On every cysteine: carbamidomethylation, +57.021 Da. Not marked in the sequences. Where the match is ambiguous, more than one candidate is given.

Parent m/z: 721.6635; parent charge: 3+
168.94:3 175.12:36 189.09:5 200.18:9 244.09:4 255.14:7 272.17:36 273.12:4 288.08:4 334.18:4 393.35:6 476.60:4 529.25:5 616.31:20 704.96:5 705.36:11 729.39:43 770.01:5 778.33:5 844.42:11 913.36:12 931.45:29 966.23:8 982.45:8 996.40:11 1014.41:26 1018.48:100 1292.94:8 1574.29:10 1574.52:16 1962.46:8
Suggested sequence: TSTGHSGSESTISSDINTEPR (prob. 0.90)
Mods: none
Theoretical neutral mass: 2161.9723 Da
Error: -1.7 ppm
Intensity explained: 71%
Bond coverage: 8 of 20
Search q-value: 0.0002
From protein: Protein phosphatase 1 binding protein, putative (A0A3Q0KQ98)
Precursor neutral mass: 2161.969 Da
Residues the ladder does not order: T1-S2, T3-I12, N17-E19
Ions assigned: {"y9": 1018.48, "y6": 729.39, "y1": 175.12, "y2": 272.17, "y8": 931.45, "b11-H2O": 1014.41, "y5": 616.31, "b10-H2O": 913.36, "y7": 844.42, "y2-NH3": 255.14, "b2": 189.09}

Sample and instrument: Sample from Schistosoma mansoni. Conditions of this sample: material: esophageal fragment of adult worm; time: adult, 45 days after mouse infection. The peptides come from proteins digested with trypsin. Which instrument? Q Exactive HF.